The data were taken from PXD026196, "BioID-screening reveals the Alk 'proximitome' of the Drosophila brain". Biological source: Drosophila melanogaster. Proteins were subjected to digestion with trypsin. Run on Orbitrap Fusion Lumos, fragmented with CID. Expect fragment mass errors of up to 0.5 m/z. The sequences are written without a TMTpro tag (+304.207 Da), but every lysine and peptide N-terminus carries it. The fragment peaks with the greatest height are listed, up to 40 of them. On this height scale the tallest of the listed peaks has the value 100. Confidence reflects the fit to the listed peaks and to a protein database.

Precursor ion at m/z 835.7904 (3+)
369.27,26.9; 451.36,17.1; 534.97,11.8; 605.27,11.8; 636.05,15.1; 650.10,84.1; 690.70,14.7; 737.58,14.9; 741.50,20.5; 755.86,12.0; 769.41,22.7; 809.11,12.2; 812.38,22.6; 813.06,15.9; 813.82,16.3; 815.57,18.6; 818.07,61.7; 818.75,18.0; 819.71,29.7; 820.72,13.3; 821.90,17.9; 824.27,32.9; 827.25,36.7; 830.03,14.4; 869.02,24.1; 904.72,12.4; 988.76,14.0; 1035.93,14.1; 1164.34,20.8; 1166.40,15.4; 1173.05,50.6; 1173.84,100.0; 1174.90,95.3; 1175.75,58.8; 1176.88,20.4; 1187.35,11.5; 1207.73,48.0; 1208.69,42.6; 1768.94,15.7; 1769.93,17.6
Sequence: KPFSTEPNNLASVSSYR
Assignment confidence: confident
Modifications: only the fixed ones
Mass error: -1.1 ppm
Share of listed intensity explained: 36%
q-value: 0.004
Order not shown by the fragments: P2-S4, T5-E6, P7-N8, S12-Y16
Peak annotations:
  369.27 b1²⁺
  534.97 b4²⁺
  650.10 b6²⁺
  737.58 b1
  755.86 b8²⁺
  769.41 y7
  812.38 b9²⁺
  830.03 p-H2O³⁺
  869.02 b10²⁺
  904.72 b11²⁺
  988.76 b13-H2O²⁺
  1166.40 b16²⁺
  1207.73 y11
  1208.69 y11 iso1
  1768.94 y16
  1769.93 y16 iso1